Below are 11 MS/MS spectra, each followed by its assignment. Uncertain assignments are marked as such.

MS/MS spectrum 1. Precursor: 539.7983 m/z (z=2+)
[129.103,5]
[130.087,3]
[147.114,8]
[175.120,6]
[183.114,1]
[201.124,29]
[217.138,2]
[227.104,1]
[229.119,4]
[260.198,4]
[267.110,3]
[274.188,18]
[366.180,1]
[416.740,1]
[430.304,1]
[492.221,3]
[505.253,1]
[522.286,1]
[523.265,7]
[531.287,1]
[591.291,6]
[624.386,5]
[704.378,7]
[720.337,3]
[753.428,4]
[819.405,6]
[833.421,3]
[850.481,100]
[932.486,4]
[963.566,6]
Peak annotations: y7 = 850.48, a2 = 201.12, y1 = 147.11, internal PEH[Carbamidomethyl]AVL = 704.38, y8 = 963.57, b7 = 819.41, internal PEH[Carbamidomethyl]AV = 591.29, y1-H2O = 129.10, y5 = 624.39, b2 = 229.12, b8 = 932.49, y6 = 753.43, y2 = 260.20, y1-NH3 = 130.09, b6 = 720.34, internal PEH[Carbamidomethyl]A = 492.22, y7-H2O++ = 416.74, y4 = 430.30, internal PE = 227.10, precursor-NH3++ = 531.29
Candidate sequences:
- DLPEH[Carbamidomethyl]AVLK	moderate

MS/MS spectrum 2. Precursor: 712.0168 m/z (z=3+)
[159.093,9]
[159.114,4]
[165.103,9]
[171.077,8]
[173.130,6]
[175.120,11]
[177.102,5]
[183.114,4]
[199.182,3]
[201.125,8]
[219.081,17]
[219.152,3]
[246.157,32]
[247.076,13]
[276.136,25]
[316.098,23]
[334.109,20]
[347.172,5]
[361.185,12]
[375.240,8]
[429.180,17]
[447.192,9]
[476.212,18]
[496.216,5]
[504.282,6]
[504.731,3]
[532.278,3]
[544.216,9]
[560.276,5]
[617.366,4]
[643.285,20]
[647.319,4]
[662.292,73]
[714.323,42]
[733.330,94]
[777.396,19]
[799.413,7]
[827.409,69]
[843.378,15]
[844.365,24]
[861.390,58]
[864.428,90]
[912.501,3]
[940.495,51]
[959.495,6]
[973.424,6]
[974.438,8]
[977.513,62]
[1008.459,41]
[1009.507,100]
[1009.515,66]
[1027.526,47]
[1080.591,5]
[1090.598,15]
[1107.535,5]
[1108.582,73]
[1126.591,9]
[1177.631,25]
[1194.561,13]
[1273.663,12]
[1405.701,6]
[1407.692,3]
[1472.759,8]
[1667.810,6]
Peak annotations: b9-H2O = 1009.51, y6 = 733.33, b10-H2O = 1108.58, y5 = 662.29, b7 = 827.41, y7 = 861.39, b8 = 940.50, b9 = 1027.53, b6 = 714.32, y8 = 1008.46, y2 = 246.16, internal FQ = 276.14, y7-NH3 = 844.37, b5 = 643.29, y4 = 476.21, y7-H2O = 843.38, y10 = 1194.56, y3 = 361.19, b11 = 1273.66, y1 = 175.12, b10 = 1126.59, b4 = 544.22, imm. W = 159.09, internal LS = 201.13, b13 = 1472.76, a7 = 799.41, internal LS-CO = 173.13, y8-NH3++ = 496.22, y9 = 1107.54, internal FQA = 347.17, internal LS-H2O = 183.11, y8++ = 504.73, a8 = 912.50
Candidate sequences:
- FSDH[Carbamidomethyl]VALLSVFQAWDDAR	weak
- FSD[Carbamidomethyl]HVALLSVFQAWDDAR	very weak
- [Carbamidomethyl]-FSDHVALLSVFQAWDDAR	very weak
The doubt is over which residue is modified.

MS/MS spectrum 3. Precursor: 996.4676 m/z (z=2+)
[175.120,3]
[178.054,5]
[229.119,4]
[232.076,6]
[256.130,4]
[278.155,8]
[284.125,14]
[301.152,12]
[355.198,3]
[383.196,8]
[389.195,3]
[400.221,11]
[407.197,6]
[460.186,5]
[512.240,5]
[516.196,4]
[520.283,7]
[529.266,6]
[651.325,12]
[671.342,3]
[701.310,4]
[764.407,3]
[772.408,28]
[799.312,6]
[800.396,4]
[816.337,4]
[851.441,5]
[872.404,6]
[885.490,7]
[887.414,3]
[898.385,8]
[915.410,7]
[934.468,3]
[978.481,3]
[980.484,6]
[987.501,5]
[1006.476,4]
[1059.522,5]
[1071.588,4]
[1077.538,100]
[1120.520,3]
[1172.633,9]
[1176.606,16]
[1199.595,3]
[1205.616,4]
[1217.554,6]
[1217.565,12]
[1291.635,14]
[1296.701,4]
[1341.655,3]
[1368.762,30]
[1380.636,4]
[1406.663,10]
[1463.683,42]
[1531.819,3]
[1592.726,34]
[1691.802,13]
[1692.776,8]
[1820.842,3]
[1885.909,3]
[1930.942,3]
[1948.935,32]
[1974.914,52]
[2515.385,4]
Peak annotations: y9 = 1077.54, y13 = 1463.68, y14 = 1592.73, y10 = 1176.61, b2-NH3 = 284.13, y11 = 1291.64, y15 = 1691.80, b2 = 301.15, y5 = 651.33, b3 = 400.22, y12 = 1406.66, b8-NH3 = 898.39, b3-NH3 = 383.20, y2 = 278.16, b8 = 915.41, y4 = 520.28, b7-NH3 = 799.31, y8 = 980.48, b4 = 529.27, y3 = 407.20, b4-NH3 = 512.24, y7 = 851.44, y9-H2O = 1059.52, b7 = 816.34, internal EV = 229.12, b6 = 701.31, internal PESIML = 671.34, a8 = 887.41, y6 = 764.41, y16 = 1820.84
Candidate sequences:
- K[Carbamyl]EVEGDDVPESIMLEMK	weak
- [Carbamyl]-KEVEGDDVPESIMLEMK	very weak
The doubt is over which residue is modified.

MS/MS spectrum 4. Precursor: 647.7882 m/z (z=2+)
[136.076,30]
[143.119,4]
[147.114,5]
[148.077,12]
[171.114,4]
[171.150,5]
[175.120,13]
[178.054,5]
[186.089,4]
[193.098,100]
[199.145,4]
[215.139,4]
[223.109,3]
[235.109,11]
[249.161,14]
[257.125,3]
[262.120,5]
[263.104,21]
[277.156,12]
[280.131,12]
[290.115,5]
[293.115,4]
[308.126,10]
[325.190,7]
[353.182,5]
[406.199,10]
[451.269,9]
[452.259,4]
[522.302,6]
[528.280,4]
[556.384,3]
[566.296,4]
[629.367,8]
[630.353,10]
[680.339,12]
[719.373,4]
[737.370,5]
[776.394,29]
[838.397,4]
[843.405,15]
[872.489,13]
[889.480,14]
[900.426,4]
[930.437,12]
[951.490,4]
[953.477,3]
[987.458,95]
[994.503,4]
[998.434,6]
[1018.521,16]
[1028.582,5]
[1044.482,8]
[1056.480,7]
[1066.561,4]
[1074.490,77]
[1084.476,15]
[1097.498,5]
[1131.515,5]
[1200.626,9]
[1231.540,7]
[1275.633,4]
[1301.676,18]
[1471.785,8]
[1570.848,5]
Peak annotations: -
Candidate sequences: unknown

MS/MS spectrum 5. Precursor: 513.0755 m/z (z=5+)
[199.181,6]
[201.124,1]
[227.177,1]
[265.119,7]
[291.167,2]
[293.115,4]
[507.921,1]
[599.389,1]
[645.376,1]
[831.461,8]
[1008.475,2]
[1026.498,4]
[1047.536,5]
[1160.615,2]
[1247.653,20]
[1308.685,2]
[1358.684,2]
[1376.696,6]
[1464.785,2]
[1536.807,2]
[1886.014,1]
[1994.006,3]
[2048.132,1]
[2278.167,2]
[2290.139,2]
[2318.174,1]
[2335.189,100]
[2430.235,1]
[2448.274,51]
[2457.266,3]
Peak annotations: y22 = 2335.19, y23 = 2448.27, a2 = 199.18, y19 = 1994.01, y13 = 1308.69, y14 = 1464.79, y21 = 2278.17, y22-NH3 = 2318.17, b2 = 227.18
Candidate sequences:
- LLGQRPGPYDRPIGGR[Dimethyl]GGYYGAGR	very weak

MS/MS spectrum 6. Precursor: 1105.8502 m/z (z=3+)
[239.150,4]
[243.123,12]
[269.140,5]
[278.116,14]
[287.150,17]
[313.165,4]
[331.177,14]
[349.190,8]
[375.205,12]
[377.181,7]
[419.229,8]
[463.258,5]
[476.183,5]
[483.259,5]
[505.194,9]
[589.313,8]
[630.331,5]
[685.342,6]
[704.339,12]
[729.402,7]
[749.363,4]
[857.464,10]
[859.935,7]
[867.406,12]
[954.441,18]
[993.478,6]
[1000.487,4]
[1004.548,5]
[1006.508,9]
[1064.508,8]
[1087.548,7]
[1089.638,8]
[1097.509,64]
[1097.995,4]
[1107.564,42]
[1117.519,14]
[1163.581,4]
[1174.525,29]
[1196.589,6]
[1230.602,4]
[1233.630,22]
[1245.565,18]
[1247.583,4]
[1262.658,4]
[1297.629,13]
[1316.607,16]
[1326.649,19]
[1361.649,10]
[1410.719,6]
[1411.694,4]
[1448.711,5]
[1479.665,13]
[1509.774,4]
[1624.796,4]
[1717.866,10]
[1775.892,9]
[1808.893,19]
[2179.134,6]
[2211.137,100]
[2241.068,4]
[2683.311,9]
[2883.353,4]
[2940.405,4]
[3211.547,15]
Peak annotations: y10 = 1174.53, b12 = 1233.63, y8 = 954.44, y11 = 1245.57, y12 = 1316.61, b3 = 278.12, y13 = 1479.67, y7 = 867.41, y6 = 704.34, internal PYED = 505.19, b10 = 1006.51, a4 = 349.19, y5 = 589.31, b4 = 377.18, internal PQFSGL = 630.33, b7 = 749.36
Candidate sequences:
- GGYVPQFSGLVQPYEDVYAAGYSYN[Deamidated]NWAAK	strong
Precursor mass error: +2.7 ppm

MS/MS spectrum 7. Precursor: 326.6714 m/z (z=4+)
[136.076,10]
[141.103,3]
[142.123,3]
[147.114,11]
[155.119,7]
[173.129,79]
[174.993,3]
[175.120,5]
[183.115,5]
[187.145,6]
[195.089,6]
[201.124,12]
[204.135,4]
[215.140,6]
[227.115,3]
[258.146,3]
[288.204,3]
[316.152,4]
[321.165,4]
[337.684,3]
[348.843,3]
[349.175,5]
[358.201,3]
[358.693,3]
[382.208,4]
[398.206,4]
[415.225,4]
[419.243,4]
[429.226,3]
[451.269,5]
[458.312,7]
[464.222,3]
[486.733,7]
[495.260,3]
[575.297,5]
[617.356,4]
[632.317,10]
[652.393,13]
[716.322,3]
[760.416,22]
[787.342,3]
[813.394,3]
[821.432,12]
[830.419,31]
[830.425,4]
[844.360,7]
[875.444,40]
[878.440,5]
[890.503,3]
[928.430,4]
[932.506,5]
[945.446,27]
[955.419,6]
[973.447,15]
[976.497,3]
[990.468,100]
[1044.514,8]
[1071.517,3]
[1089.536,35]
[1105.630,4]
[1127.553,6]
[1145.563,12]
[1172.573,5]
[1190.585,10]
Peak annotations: y7 = 990.47, internal TV-CO = 173.13, y6 = 875.44, y8 = 1089.54, y5 = 760.42, y7-NH3 = 973.45, internal TV = 201.12, y1 = 147.11, y9 = 1190.59, imm. Y = 136.08, y7-H2O++ = 486.73, a2 = 187.15, b2 = 215.14, y9-H2O = 1172.57, y4 = 575.30, internal TV-H2O = 183.12, internal TVD = 316.15, y2-NH3 = 258.15, y8-H2O = 1071.52
Candidate sequences:
- ITVDDK[Carbamidomethyl]HYQK	very weak
- ITVDDKH[Carbamidomethyl]YQK	very weak
The doubt is over which residue is modified.

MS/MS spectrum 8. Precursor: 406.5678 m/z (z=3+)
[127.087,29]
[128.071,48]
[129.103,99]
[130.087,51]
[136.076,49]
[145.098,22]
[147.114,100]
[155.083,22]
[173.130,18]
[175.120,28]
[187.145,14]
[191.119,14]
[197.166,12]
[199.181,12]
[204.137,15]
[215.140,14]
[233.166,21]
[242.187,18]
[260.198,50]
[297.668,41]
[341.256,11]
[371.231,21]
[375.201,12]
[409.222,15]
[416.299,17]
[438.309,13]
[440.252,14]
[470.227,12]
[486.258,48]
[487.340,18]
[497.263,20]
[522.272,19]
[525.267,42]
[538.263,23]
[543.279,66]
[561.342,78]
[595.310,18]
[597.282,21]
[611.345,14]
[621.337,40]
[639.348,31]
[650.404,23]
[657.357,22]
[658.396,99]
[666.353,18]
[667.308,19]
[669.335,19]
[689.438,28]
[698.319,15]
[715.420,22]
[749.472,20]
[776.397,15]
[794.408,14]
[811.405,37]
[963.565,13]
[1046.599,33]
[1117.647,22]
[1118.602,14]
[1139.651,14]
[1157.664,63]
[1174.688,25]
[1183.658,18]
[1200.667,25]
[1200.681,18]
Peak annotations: -
Candidate sequences: no confident match

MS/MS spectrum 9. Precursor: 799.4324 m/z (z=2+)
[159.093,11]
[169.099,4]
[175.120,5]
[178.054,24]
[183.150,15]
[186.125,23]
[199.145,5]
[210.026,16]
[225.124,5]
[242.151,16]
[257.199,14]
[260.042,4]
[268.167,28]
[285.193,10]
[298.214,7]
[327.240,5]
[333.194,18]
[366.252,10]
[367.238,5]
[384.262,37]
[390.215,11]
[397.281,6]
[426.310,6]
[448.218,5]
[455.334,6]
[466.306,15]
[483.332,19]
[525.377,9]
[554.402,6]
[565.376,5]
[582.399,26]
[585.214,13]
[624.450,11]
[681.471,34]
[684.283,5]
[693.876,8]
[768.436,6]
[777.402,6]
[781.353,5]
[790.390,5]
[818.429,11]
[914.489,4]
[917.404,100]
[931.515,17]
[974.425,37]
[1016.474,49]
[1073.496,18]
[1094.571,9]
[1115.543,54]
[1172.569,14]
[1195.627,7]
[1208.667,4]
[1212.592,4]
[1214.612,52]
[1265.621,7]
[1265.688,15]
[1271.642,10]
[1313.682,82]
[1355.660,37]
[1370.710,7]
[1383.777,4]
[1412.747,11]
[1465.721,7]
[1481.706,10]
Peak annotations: y7 = 917.40, y11 = 1313.68, y9 = 1115.54, y10 = 1214.61, y8 = 1016.47, b3 = 384.26, b6 = 681.47, b2-NH3 = 268.17, b5 = 582.40, b1 = 186.13, b4 = 483.33, y2 = 333.19, b4-NH3 = 466.31, b11 = 1265.69, a2 = 257.20, internal PNEED = 585.21, y12 = 1412.75, imm. W = 159.09, b2 = 285.19, b3-H2O = 366.25, internal VVV = 298.21, a4 = 455.33, a5 = 554.40, internal VVVV = 397.28, y3 = 448.22, b5-NH3 = 565.38, internal VV = 199.15, b3-NH3 = 367.24
Candidate sequences:
- [Carbamidomethyl]-KVVVVVPNEEDWK	weak
- K[Carbamidomethyl]VVVVVPNEEDWK	weak
The doubt is over which residue is modified.

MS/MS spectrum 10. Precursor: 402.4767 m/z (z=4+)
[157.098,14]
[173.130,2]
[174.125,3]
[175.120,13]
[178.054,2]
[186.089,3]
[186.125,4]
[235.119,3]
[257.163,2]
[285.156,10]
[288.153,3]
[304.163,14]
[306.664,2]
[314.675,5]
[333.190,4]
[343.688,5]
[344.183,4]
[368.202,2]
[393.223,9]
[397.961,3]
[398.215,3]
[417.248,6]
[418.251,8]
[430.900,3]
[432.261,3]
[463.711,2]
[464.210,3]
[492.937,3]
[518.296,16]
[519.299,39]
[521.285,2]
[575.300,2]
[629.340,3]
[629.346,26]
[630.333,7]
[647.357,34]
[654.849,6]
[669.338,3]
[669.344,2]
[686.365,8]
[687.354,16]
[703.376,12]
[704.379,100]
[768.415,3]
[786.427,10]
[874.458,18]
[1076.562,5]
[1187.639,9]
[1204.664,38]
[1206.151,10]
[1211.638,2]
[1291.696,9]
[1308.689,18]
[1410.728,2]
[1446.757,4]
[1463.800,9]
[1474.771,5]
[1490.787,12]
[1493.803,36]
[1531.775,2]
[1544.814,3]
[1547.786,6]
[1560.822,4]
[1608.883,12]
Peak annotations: y13 = 1493.80, y7 = 874.46, y11 = 1308.69, y1 = 175.12, y11++ = 654.85, y3 = 333.19, b11-NH3++ = 629.34, y4 = 432.26, y10 = 1211.64
Candidate sequences:
- IGKPHTVPC[Carbamidomethyl]K[Carbamidomethyl]VTGR	moderate

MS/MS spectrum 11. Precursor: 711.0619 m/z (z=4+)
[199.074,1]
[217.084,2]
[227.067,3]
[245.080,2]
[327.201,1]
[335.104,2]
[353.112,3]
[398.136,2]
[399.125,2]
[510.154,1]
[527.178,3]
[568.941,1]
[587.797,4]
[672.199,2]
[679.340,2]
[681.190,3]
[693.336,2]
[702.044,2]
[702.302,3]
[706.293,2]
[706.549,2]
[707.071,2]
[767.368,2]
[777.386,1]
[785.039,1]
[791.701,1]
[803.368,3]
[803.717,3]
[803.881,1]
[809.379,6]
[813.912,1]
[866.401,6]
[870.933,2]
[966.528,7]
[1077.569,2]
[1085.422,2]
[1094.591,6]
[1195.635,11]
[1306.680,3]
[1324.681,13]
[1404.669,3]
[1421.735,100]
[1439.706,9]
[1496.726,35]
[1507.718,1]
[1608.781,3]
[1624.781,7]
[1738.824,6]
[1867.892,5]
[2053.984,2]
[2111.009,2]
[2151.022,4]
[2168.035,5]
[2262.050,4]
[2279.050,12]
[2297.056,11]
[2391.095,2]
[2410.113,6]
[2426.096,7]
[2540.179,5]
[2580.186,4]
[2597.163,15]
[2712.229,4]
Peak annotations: y13 = 1496.73, y22 = 2597.16, y11 = 1324.68, y19-H2O = 2279.05, y19 = 2297.06, y10 = 1195.64, y12 = 1439.71, y20 = 2426.10, y14 = 1624.78, y8 = 966.53, y20+++ = 809.38, y9 = 1094.59, y22+++ = 866.40, y15 = 1738.82, y18 = 2168.04, y16 = 1867.89, y21 = 2540.18, y23 = 2712.23, y22-NH3 = 2580.19, y18-NH3 = 2151.02, b2-H2O = 227.07, y11-H2O = 1306.68, b5-H2O = 527.18, b4-H2O = 398.14, b2 = 245.08, y9-NH3 = 1077.57, precursor-H2O++++ = 706.55, a2 = 217.08, b9-H2O = 1085.42, b4-NH3 = 399.13, y5++ = 327.20, y14-H2O++ = 803.88
Candidate sequences:
- EDGNEEDK[Carbamidomethyl]ENQGDETQGQQPPQRR	weak
- EDGNEE[Carbamidomethyl]DKENQGDETQGQQPPQRR	very weak
- EDGNEED[Carbamidomethyl]KENQGDETQGQQPPQRR	very weak
- EDGNEEDKE[Carbamidomethyl]NQGDETQGQQPPQRR	very weak
The doubt is over which residue is modified.

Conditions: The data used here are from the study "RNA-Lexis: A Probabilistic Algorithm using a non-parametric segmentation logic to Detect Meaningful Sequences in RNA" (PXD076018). The sample under study is from Homo sapiens. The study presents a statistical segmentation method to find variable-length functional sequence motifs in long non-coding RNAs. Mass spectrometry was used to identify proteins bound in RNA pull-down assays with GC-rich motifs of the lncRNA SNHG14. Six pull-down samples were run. enzyme=trypsin. Instrument | Orbitrap Exploris 480. Fragment m/z values are singly charged equivalents where a charge could be assigned, and as recorded otherwise.